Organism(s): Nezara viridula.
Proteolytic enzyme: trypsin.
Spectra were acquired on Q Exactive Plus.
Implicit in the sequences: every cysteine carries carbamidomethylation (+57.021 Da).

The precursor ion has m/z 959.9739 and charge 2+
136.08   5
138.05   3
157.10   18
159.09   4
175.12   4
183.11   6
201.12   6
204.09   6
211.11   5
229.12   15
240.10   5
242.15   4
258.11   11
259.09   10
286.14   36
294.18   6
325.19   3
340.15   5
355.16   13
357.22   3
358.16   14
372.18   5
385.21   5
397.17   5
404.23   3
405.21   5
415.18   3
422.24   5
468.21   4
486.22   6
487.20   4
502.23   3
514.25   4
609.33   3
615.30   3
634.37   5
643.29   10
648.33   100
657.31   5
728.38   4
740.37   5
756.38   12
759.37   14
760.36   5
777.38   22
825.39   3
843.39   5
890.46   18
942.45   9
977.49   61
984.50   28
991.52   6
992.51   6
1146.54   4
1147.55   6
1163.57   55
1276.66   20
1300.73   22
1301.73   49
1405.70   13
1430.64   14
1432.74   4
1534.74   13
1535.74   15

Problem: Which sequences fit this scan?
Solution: GVEVEELWSLEPEQFK
How sure: 99%

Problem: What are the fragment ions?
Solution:
m/z 157.10: b2
m/z 159.09: imm W
m/z 183.11: internal SL-H2O
m/z 201.12: internal SL
m/z 211.11: internal VE-H2O
m/z 229.12: internal VE
m/z 240.10: internal EQ-H2O
m/z 258.11: internal EQ
m/z 259.09: internal EE
m/z 286.14: b3
m/z 294.18: y2
m/z 340.15: internal EVE-H2O
m/z 355.16: internal PEQ
m/z 357.22: a4
m/z 358.16: internal EVE
m/z 372.18: internal EEL
m/z 385.21: b4
m/z 404.23: y3-H2O
m/z 405.21: y3-NH3
m/z 422.24: y3
m/z 487.20: internal EVEE
m/z 502.23: internal PEQF
m/z 514.25: b5
m/z 615.30: a6
m/z 643.29: b6
m/z 648.33: y5
m/z 728.38: a7
m/z 756.38: b7
m/z 759.37: y6-H2O
m/z 777.38: y6
m/z 890.46: y7
m/z 942.45: b8
m/z 977.49: y8
m/z 1146.54: y9-NH3
m/z 1163.57: y9
m/z 1276.66: y10
m/z 1405.70: y11
m/z 1534.74: y12
m/z 1535.74: y12 iso1

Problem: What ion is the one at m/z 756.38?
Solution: Ion: b7. m/z: 756.38. Corresponds to the first 7 residues (GVEVEEL), charge 1+.

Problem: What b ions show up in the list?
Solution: b2, b3, b4, b5, b6, b7 and b8.